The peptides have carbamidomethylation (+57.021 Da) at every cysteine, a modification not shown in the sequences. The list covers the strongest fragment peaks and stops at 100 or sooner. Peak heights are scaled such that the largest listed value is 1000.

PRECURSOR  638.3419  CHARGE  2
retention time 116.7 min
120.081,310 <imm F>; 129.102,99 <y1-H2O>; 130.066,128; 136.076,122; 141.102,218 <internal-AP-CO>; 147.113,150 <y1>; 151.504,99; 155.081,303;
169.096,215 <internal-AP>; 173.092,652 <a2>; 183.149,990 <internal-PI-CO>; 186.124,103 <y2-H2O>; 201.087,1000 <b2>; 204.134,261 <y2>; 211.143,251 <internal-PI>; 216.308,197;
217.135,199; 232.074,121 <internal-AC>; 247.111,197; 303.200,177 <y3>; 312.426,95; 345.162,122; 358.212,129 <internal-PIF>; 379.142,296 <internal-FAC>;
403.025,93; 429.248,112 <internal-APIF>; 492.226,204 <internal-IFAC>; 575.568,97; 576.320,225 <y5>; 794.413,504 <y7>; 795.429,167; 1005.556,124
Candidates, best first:
#1 AEAPIFACLVGK | high
Modifications: only the fixed ones
Share of listed intensity explained: 76%
Bond coverage: 6 of 11
Observed mass: 1274.669 Da

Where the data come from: Species listed for the study: Candida albicans and Proteus mirabilis HI4320. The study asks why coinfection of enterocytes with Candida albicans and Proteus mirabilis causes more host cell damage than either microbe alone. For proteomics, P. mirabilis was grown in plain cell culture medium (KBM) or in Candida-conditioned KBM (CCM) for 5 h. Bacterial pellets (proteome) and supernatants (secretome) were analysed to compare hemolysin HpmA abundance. Experimental condition: strain: HI4320; medium: KBM cell culture medium; treatment: none (unconditioned medium); time: 5 h. Protease for the digest: trypsin. Measured on Q Exactive HF.